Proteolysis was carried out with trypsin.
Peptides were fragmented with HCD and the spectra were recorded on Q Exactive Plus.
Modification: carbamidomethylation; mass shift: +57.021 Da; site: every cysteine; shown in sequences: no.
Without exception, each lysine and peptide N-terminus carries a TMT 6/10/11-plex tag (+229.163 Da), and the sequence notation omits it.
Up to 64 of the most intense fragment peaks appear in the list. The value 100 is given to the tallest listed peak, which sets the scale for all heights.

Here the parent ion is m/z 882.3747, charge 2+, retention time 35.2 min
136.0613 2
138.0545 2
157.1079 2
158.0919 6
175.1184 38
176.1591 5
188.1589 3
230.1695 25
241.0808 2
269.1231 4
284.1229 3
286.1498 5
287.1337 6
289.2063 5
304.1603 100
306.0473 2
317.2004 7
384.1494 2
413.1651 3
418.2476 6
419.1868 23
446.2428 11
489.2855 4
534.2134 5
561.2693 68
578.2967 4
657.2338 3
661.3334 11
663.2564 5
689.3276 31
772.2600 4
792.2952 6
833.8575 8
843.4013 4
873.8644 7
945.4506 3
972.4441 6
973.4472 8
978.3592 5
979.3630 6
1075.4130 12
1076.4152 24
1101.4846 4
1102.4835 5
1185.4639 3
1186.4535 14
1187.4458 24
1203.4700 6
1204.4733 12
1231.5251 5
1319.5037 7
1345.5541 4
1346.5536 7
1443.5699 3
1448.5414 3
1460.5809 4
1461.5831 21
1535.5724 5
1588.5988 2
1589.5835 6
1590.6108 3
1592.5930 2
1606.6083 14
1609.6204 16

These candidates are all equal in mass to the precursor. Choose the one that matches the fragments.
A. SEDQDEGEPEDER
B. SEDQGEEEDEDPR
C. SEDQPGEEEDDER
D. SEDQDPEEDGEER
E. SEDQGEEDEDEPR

Option: C; peptide: SEDQPGEEEDDER. Matched fragment ions of the b and y series: 11 for A, 7 for B, 18 for C, 9 for D and 7 for E.

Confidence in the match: 99%
Annotation: y1 at 175.1184 | y2 at 304.1603 | y3 at 419.1868 | y4 at 534.2134 | y5 at 663.2564 | y6 at 792.2952 | y8 at 978.3592 | y9 at 1075.4130 | y10 at 1203.4700 | b1 at 317.2004 | b2 at 446.2428 | b3 at 561.2693 | b4 at 689.3276 | b6 at 843.4013 | b7 at 972.4441 | b8 at 1101.4846 | b10 at 1345.5541 | b11 at 1460.5809 | y1-H2O at 157.1079 | y1-NH3 at 158.0919 | y2-H2O at 286.1498 | y2-NH3 at 287.1337 | y10-H2O at 1185.4639 | y10-NH3 at 1186.4535 | a1 at 289.2063 | a2 at 418.2476 | a4 at 661.3334 | prec-NH3^2+ at 873.8644 | internal PGE at 284.1229 | internal PGEE at 413.1651 | internal PGEEED at 657.2338 | tag ion at 230.1695 | y8 isotope at 979.3630 | b8 isotope at 1102.4835